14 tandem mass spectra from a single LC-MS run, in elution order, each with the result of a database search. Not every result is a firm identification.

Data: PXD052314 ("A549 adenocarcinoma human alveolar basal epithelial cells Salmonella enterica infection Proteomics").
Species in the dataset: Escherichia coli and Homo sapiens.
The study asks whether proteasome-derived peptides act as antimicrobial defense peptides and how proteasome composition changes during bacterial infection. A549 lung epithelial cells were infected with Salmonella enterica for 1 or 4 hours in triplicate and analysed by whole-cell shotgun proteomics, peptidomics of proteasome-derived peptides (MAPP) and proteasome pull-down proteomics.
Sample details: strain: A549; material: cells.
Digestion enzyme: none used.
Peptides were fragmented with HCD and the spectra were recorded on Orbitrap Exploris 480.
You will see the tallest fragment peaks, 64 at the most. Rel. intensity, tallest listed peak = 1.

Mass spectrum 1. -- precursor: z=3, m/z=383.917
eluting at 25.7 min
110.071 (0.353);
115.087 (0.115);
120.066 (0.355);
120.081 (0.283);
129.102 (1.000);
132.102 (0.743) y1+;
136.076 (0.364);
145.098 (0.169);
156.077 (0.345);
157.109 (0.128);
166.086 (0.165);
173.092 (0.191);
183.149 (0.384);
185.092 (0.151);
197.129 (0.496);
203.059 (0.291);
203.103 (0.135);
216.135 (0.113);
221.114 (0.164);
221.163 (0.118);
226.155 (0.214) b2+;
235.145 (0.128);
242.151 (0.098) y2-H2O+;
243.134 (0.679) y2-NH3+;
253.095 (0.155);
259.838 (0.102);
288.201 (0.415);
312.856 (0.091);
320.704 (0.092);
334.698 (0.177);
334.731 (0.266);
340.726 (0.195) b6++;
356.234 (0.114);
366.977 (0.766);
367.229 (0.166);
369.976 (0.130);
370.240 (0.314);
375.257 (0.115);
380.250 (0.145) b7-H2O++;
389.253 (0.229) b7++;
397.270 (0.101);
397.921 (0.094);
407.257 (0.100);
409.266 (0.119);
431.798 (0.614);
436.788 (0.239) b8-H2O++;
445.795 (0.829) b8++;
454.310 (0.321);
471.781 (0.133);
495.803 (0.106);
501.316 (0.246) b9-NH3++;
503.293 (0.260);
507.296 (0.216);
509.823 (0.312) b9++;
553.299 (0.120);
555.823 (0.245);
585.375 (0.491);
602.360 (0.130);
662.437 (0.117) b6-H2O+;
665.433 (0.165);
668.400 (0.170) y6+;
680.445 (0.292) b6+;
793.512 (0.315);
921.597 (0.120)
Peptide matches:
#1 PKKKPTPIQL: 0.95
Formula: C54H96N14O13
Calculated mass: 1148.7281 Da
Residues the ladder does not order: P1-K2, P5-T6

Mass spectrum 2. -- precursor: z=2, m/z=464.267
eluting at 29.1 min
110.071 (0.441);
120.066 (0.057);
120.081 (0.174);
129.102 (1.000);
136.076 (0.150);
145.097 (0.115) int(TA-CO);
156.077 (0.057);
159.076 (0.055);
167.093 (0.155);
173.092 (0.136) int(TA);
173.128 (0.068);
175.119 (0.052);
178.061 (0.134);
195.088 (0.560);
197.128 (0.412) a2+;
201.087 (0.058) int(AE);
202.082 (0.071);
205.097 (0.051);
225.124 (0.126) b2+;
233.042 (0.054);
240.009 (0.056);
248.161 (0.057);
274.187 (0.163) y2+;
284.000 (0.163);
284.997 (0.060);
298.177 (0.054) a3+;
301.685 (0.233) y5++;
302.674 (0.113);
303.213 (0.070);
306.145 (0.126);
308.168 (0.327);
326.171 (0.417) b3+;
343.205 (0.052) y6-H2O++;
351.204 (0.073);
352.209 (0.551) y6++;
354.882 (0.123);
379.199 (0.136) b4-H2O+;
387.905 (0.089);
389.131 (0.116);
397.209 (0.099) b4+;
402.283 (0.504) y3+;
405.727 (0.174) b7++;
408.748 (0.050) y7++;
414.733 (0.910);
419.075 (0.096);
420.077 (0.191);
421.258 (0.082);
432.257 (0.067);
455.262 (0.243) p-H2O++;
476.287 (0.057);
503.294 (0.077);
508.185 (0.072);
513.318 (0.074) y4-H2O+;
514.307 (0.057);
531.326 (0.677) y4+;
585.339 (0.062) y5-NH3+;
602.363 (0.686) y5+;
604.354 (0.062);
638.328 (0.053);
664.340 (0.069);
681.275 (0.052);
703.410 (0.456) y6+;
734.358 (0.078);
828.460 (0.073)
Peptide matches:
#1 [Gln->pyro-Glu]-QLTAEKRV: 0.98
Formula: C40H70N12O13
Calculated mass: 926.5185 Da
Residues the ladder does not order: none

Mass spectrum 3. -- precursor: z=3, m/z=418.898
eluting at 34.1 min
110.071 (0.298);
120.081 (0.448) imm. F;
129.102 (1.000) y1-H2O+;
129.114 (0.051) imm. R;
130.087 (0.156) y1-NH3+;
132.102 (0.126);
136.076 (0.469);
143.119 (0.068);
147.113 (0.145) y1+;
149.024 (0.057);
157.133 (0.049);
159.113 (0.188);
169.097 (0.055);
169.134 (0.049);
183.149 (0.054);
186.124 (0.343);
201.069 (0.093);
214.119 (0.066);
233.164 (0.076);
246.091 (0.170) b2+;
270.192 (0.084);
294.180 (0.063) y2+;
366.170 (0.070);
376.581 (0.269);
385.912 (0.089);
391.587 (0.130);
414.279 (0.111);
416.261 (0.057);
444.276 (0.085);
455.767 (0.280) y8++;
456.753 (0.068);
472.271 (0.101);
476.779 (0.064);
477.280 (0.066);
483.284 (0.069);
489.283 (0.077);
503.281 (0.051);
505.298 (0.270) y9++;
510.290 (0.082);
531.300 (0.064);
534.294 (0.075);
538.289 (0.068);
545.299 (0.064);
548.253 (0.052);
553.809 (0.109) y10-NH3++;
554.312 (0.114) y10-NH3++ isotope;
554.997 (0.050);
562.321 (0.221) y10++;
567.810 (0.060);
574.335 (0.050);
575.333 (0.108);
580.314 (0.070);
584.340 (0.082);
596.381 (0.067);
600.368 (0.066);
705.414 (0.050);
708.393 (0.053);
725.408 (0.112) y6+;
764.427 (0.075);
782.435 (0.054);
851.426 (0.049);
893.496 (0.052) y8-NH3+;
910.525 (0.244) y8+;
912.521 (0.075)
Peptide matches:
#1 MNVGKARGFFK: 0.99
Formula: C57H91N17O13S
Calculated mass: 1253.6703 Da
Residues the ladder does not order: G4-K5, A6-F9

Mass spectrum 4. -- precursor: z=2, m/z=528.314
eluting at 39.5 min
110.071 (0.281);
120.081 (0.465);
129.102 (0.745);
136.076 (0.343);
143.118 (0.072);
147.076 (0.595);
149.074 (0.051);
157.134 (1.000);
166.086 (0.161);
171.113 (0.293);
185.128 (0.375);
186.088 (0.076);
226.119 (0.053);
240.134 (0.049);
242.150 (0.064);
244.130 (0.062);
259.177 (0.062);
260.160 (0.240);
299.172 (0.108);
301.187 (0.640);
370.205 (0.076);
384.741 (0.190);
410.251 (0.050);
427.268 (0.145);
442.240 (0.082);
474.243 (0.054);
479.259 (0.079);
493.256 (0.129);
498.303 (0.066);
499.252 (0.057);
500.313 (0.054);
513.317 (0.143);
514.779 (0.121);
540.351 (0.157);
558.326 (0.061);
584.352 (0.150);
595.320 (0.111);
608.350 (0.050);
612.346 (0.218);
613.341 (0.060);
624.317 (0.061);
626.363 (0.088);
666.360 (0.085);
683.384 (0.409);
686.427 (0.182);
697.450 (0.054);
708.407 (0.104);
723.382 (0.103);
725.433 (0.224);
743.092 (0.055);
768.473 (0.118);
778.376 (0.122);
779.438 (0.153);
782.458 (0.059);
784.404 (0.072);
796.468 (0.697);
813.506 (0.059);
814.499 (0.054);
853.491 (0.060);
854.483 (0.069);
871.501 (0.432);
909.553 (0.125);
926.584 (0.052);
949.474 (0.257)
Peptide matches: unknown

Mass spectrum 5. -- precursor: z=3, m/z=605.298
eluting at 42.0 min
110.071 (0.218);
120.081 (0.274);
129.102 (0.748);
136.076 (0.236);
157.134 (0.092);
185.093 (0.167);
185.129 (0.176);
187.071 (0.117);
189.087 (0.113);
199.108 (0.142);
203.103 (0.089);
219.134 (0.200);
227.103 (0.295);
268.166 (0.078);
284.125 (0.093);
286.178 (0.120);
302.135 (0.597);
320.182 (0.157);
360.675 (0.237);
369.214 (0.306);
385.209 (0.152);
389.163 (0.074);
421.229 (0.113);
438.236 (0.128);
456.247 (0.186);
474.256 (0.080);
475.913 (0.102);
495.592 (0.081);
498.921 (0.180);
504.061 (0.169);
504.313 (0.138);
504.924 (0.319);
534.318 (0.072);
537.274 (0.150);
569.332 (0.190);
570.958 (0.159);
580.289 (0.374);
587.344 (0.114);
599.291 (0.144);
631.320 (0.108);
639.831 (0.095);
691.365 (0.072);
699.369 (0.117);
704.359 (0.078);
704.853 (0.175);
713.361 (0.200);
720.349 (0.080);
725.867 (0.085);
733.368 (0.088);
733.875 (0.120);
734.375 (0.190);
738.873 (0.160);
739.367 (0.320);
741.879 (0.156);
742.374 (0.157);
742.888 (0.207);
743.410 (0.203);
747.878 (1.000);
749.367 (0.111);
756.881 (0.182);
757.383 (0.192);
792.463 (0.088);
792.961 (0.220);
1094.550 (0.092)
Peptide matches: none found

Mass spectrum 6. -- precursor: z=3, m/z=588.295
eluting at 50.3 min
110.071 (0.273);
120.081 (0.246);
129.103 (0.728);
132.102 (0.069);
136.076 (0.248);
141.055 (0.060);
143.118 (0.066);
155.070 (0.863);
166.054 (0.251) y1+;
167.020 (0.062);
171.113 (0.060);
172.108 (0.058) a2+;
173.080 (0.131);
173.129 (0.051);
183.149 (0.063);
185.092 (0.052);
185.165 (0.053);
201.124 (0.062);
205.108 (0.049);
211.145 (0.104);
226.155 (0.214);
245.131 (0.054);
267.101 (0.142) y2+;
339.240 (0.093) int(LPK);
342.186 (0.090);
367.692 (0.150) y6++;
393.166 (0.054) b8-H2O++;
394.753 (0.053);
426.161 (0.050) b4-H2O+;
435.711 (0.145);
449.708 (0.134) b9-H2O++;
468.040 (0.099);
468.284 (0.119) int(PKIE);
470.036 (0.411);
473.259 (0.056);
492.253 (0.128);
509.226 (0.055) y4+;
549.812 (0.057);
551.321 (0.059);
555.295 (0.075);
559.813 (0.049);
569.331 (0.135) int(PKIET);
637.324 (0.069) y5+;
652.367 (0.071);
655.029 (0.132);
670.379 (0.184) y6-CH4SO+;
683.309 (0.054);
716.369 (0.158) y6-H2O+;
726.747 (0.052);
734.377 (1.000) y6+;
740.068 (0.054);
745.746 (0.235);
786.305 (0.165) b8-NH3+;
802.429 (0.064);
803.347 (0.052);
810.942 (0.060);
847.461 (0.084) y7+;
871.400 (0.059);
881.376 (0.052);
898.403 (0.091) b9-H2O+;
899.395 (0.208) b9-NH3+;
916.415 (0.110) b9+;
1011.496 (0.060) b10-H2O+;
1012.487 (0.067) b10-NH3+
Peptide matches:
#1 QAEDKGACLLPKIETM[Oxidation]: 0.90
Formula: C74H127N19O26S2
Calculated mass: 1761.8641 Da
Residues the ladder does not order: Q1-L9, I13-E14

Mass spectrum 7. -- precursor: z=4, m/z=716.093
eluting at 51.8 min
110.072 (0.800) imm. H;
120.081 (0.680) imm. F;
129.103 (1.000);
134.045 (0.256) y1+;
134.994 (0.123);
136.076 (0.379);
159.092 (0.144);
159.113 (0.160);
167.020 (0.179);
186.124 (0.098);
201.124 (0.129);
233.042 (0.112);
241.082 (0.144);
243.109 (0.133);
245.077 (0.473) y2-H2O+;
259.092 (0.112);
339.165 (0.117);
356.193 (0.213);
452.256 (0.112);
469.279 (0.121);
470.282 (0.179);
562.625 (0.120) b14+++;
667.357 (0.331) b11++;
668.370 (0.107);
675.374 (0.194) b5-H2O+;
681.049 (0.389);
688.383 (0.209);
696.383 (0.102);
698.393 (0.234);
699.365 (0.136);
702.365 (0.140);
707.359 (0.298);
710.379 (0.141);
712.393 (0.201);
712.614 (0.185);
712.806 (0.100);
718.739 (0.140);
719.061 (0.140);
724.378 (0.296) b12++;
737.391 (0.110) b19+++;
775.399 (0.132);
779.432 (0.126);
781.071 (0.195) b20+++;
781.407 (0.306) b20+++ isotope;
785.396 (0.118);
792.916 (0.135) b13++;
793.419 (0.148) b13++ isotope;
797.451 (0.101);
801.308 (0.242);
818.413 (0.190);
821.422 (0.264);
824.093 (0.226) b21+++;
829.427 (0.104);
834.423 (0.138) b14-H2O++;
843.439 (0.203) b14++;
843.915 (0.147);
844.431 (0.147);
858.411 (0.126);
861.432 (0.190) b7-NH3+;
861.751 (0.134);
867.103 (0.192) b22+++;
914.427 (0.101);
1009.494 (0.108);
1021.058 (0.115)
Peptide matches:
#1 RFLFEGQRIADNHTPKELGMEEED: 0.90
Formula: C123H189N35O42S
Calculated mass: 2860.3450 Da
Residues the ladder does not order: R1-D11, P15-G19

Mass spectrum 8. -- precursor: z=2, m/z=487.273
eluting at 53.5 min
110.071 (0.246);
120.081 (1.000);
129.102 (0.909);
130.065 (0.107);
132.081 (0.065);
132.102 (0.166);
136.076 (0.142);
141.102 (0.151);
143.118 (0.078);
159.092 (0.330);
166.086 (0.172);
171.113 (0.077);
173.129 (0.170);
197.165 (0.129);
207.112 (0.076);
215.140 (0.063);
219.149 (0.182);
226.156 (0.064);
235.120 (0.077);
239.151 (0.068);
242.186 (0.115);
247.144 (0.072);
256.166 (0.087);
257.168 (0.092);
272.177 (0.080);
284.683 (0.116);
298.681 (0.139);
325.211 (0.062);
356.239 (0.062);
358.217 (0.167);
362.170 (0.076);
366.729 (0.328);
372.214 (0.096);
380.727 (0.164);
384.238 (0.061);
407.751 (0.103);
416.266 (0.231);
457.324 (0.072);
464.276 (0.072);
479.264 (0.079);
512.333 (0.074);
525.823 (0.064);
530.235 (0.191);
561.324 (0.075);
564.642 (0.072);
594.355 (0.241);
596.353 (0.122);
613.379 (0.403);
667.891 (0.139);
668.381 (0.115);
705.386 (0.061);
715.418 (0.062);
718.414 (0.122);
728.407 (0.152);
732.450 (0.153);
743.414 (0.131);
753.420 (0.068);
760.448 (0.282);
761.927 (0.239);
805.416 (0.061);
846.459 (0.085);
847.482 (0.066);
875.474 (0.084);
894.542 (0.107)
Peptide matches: unassigned

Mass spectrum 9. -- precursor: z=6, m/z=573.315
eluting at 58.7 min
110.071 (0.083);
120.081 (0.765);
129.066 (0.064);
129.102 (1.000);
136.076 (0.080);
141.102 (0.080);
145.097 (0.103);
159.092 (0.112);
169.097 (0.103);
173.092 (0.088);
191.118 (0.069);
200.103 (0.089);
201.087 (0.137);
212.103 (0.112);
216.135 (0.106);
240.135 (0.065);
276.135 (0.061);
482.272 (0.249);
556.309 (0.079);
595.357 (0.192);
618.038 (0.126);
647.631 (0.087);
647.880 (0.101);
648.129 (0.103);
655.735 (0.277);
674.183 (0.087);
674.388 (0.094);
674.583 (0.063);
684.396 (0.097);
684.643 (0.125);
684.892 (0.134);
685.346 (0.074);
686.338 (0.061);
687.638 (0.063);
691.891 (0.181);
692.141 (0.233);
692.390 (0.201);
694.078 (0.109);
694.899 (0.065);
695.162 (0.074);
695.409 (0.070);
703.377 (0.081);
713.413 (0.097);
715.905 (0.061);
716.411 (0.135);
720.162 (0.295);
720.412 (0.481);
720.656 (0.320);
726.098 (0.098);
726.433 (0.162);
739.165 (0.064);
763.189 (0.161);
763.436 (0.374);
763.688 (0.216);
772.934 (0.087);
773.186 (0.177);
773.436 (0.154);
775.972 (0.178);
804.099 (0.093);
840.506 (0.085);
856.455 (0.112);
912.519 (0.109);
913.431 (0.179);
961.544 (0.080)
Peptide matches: no confident match

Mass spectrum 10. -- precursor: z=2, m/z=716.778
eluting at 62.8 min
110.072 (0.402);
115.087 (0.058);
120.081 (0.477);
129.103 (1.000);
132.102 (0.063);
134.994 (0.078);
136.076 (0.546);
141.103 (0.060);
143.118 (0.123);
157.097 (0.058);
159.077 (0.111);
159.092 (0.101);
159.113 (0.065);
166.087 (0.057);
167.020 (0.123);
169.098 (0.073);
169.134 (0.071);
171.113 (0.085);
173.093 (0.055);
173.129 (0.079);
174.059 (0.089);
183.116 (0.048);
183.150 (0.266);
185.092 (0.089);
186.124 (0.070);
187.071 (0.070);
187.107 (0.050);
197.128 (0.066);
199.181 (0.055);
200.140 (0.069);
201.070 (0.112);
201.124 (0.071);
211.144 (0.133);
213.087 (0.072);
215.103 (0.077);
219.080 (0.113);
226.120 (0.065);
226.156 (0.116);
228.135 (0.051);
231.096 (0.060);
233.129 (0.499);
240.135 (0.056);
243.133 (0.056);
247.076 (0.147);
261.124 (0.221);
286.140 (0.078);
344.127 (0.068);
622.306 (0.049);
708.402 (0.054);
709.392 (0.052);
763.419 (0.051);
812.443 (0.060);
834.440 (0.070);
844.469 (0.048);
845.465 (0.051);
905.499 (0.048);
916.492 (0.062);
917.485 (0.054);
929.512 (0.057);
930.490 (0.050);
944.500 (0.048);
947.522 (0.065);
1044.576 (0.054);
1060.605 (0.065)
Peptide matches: unknown

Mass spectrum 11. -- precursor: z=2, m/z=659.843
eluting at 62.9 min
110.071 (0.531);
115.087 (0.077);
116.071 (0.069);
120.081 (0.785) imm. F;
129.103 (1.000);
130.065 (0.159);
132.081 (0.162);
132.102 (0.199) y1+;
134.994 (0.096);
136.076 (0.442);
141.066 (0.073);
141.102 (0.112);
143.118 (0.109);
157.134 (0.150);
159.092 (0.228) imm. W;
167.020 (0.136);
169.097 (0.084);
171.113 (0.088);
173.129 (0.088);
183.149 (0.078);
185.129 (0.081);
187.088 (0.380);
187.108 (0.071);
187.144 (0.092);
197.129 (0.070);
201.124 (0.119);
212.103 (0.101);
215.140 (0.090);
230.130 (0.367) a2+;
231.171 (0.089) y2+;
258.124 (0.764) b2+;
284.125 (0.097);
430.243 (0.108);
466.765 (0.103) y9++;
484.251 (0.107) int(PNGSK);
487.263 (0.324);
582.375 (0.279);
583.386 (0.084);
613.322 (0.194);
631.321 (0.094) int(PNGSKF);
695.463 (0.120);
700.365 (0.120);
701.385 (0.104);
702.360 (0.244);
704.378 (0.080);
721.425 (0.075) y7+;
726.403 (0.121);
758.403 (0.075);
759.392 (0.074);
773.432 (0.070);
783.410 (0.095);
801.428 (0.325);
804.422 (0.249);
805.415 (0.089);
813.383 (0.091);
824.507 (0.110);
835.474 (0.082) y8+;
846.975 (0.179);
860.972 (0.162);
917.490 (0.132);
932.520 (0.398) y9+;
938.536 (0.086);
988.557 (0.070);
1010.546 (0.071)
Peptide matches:
#1 AWEPNGSKFAVL: 0.90
Formula: C62H91N15O17
Calculated mass: 1317.6717 Da
Residues the ladder does not order: A1-W2, G6-A10

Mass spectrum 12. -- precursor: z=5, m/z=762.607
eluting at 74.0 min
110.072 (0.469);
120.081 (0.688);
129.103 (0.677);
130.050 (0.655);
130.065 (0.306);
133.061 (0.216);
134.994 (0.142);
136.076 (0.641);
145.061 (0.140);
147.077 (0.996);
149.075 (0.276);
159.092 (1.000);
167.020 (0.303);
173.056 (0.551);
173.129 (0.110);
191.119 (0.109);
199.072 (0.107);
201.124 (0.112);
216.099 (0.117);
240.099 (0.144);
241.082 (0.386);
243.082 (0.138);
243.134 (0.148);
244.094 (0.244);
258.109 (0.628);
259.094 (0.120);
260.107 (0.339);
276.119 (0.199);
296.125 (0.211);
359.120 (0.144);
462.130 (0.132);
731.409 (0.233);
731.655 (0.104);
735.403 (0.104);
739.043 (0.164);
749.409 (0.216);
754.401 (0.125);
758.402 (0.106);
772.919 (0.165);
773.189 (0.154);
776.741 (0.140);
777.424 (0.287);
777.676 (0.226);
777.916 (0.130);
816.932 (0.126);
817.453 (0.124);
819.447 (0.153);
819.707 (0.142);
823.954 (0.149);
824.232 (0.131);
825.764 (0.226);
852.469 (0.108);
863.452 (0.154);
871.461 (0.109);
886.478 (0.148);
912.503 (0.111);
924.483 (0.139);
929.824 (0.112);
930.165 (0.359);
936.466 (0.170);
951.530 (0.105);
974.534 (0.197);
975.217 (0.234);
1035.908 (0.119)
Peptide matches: no peptide assigned

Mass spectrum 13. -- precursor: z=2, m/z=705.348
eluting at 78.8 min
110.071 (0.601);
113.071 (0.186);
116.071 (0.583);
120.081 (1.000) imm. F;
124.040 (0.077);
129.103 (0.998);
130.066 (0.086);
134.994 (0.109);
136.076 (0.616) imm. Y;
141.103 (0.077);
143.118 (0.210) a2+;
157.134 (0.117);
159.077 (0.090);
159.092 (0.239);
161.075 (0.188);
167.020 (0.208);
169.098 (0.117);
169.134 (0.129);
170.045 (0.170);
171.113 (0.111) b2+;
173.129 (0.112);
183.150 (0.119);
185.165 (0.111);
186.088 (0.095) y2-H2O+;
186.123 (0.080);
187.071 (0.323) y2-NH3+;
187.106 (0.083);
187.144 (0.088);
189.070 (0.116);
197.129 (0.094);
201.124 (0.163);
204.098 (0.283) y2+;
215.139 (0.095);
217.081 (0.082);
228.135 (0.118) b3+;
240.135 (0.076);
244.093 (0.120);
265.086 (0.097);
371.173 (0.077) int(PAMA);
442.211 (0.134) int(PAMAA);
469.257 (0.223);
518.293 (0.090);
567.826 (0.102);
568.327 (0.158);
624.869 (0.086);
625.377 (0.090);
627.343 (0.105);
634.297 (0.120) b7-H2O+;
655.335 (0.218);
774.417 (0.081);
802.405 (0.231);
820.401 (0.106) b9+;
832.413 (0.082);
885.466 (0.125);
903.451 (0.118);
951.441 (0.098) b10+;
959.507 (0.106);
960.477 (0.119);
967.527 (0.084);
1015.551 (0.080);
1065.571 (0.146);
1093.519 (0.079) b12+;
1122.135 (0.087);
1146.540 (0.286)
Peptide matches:
#1 GIGGFGYPAMAAINA: 0.90
Formula: C64H96N16O18S
Calculated mass: 1408.6809 Da
Residues the ladder does not order: G1-I2, G4-A9, N14-A15

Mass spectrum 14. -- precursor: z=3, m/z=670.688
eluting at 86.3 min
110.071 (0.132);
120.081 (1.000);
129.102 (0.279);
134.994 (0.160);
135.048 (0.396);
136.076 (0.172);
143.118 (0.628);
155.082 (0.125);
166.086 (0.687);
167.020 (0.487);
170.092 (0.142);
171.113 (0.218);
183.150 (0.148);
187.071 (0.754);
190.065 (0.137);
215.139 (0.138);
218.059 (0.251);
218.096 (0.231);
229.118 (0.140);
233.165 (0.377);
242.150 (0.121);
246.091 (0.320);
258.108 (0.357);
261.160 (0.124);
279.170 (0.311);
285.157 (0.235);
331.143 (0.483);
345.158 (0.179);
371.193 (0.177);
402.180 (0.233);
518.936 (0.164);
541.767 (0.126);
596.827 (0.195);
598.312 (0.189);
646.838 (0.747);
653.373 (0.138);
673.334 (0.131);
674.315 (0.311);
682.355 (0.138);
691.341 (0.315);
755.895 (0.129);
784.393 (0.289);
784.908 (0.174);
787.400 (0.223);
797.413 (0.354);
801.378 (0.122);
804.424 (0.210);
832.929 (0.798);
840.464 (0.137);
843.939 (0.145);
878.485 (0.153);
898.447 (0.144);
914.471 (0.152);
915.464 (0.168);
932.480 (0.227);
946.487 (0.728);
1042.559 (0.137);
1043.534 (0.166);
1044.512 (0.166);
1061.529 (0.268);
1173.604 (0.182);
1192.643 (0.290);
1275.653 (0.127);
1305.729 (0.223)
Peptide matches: not identified